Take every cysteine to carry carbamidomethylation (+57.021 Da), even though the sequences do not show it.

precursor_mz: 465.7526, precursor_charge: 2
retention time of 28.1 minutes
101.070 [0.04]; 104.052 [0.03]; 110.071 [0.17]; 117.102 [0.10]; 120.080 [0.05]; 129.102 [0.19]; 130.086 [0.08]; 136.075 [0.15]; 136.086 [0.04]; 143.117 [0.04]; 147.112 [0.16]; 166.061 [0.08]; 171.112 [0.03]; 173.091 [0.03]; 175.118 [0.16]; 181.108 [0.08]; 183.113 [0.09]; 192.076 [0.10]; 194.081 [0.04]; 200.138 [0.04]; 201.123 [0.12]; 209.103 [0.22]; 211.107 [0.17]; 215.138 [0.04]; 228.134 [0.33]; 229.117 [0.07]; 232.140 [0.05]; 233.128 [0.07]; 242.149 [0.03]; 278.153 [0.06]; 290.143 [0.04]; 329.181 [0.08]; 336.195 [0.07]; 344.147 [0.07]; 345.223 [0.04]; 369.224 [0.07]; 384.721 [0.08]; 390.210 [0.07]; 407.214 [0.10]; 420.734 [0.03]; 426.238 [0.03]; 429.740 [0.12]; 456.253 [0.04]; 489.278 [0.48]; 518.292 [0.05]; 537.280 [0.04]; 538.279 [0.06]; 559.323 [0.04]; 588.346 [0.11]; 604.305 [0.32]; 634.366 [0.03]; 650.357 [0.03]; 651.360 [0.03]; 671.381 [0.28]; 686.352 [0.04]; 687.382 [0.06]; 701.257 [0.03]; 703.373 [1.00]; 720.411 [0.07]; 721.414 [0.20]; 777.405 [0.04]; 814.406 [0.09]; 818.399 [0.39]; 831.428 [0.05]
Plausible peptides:
1. VQVDGSIGR (confidence 99%)
Modified residues: none
Chemical formula: C38H67N13O14
Mass error: -2.6 ppm
Share of listed intensity explained: 45%
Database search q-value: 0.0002
Identified fragments: Imm-Q 101.070; int(IG-CO) 143.117; int(IG) 171.112; y1 175.118; int(SI-H2O) 183.113; a2 200.138; int(SI) 201.123; b2-NH3 211.107; b2 228.134; y2 232.140; y3 345.223; y8-H2O^2 407.214; y5 489.278; y6 604.305; y7-NH3 686.352; y7 703.373; y8-NH3 814.406; y8 831.428

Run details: The sample under study is from Homo sapiens. The proteins had been digested by trypsin. Spectrometer: Orbitrap Fusion Lumos.